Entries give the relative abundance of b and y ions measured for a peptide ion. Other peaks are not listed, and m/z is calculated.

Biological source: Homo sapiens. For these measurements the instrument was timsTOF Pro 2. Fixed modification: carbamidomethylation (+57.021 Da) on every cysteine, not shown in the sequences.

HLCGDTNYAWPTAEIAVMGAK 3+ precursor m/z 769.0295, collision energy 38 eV
(1032.4204 999) b9
(798.3199 870) b7
(1087.5817 812) y11
(961.3832 782) b8
(544.2944 739) y11 2+
(990.5289 479) y10
(818.4440 439) y8
(411.1809 418) b3
(481.1953 412) b8 2+
(406.2119 362) y4
(637.3341 348) y12 2+
(684.2770 344) b6
(889.4811 338) y9
(399.6636 274) b7 2+
(689.4015 274) y7
(609.7535 260) b10 2+
(708.8037 234) b12 2+
(516.7138 214) b9 2+
(468.2024 212) b4
(505.2803 192) y5
(275.1714 186) y3
(583.2293 181) b5
(218.1499 179) y2
(1218.4996 175) b10
(865.3856 165) b15 2+
(251.1503 159) b2
(754.3843 156) y14 2+
(576.3174 152) y6
(658.2798 138) b11 2+
(1273.6609 126) y12
(1344.6980 97) y13

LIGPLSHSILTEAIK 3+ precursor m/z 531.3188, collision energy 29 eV
(683.3904 999) y13 2+
(739.9325 465) y14 2+
(874.5244 417) y8
(674.4083 385) y6
(506.2953 367) y9 2+
(284.1969 265) b3
(460.2766 255) y4
(654.8797 207) y12 2+
(787.4924 207) y7
(805.4567 201) b8
(331.2340 183) y3
(1011.5833 132) y9

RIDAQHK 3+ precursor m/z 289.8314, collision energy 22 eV
(584.3151 999) b5
(385.2194 942) b3
(270.1924 936) b2
(412.2303 910) y3
(456.2565 903) b4
(284.1717 592) y2
(721.3740 566) b6
(483.2674 465) y4

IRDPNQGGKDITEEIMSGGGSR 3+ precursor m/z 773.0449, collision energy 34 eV
(777.3813 999) b14 2+
(541.2729 897) b10 2+
(433.2154 807) y5
(764.3719 751) y8
(899.4436 715) b16 2+
(712.8600 672) b13 2+
(833.9234 569) b15 2+
(942.9597 503) b17 2+
(319.1725 493) y3
(520.2474 486) y6
(618.7981 483) y12 2+
(893.4146 476) y9
(385.2194 463) b3
(648.3387 423) b12 2+
(966.9576 397) y19 2+
(597.8149 394) b11 2+
(781.3951 390) b7
(1022.4572 360) y10
(1081.5385 347) b10
(838.4166 301) b8
(651.2879 268) y7
(966.5115 248) b9
(740.3590 165) y14 2+
(596.3151 129) b5

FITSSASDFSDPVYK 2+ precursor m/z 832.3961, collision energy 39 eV
(855.4247 999) y7
(621.3243 877) y5
(261.1598 867) b2
(449.2395 817) b4
(506.2973 776) y4
(1354.6161 760) b13
(362.2074 715) b3
(1057.4836 634) y9
(536.2715 609) b5
(970.4517 472) y8
(956.4360 461) b9
(1128.5208 441) y10
(1043.4680 436) b10
(607.3086 431) b6
(1302.5848 385) y12
(1403.6326 370) y13
(708.3563 335) y6
(1215.5529 264) y11

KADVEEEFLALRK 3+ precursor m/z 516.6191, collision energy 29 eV
(600.4191 999) y5
(487.3351 806) y4
(401.1849 719) b7 2+
(416.2980 600) y3
(300.7132 513) y5 2+
(672.3199 430) b6
(948.4309 405) b8
(710.3776 377) y12 2+
(438.7687 361) y7 2+
(303.2139 355) y2
(617.3455 348) y10 2+
(567.8113 326) y9 2+
(374.2474 309) y6 2+
(801.3625 296) b7
(674.8590 237) y11 2+
(1061.5150 215) b9
(543.2773 213) b5
(1134.6154 197) y9
(747.4875 188) y6
(876.5302 184) y7
(1005.5728 169) y8
(414.2347 131) b4
(701.3723 77) b12 2+

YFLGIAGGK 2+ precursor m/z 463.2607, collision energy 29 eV
(615.3824 999) y7
(311.1390 715) b2
(502.2984 407) y6
(261.1557 390) y3
(332.1928 350) y4
(445.2769 308) y5
(722.3872 168) b7
(665.3657 165) b6
(762.4509 143) y8

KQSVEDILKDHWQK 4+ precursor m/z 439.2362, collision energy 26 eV
(421.2194 999) y6 2+
(598.3096 647) y4
(713.3365 575) y5
(477.7614 571) y7 2+
(443.2613 556) b4
(591.8170 507) y9 2+
(275.1714 503) y2
(534.3035 473) y8 2+
(344.1928 447) b3
(687.3308 439) b6
(841.4315 428) y6
(461.2507 424) y3
(954.5156 212) y7
(656.3383 189) y10 2+

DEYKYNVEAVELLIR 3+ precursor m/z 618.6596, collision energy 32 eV
(401.2871 999) y3
(813.5193 881) y7
(643.4138 739) y5
(805.4510 541) y13 2+
(514.3712 484) y4
(288.2030 465) y2
(1041.4524 427) b8
(742.4822 423) y6
(813.3414 362) b6
(408.1401 267) b3
(1112.4895 263) b9
(912.4098 259) b7
(942.5618 259) y8
(1041.6302 252) y9
(1340.6005 198) b11

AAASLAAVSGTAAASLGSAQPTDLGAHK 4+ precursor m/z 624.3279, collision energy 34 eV
(691.3572 999) y14 2+
(414.2347 917) b5
(301.1506 860) b4
(742.4094 856) b9
(556.3090 799) b7
(591.2991 774) y12 2+
(799.4308 666) b10
(525.3143 620) y5
(900.4785 615) b11
(838.4418 604) y8
(485.2718 559) b6
(519.2723 446) y10 2+
(640.3413 374) y6
(966.5003 307) y9
(647.8411 236) y13 2+
(1181.5909 225) y12
(1457.7594 51) b18

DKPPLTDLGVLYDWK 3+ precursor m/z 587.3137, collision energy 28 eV
(823.4349 999) y6
(440.7424 919) b8 2+
(1036.5674 835) b10
(469.2531 800) b9 2+
(551.3188 715) b5
(880.4564 698) y7
(767.3934 681) b7
(880.4775 636) b8
(652.3665 562) b6
(758.9059 539) y13 2+
(937.4989 437) b9
(611.2824 426) y4
(724.3665 255) y5

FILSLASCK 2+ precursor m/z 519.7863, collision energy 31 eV
(778.4128 999) y7
(665.3287 560) y6
(394.1755 391) y3
(465.2126 312) y4
(578.2966 244) y5
(261.1598 205) b2
(307.1435 191) y2
(461.2758 123) b4
(891.4968 68) y8
(374.2438 43) b3

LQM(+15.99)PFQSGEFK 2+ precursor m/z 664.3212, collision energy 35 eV
(242.1499 999) b2
(939.4570 953) y8
(389.1853 834) b3
(1086.4924 719) y9
(905.4186 714) b8
(842.4043 577) y7

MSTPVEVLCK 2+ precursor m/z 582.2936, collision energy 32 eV
(844.4597 999) y7
(945.5074 755) y8
(519.2960 433) y4
(747.4069 343) y6
(648.3385 315) y5
(420.2275 312) y3
(857.4437 278) b8
(1032.5394 231) y9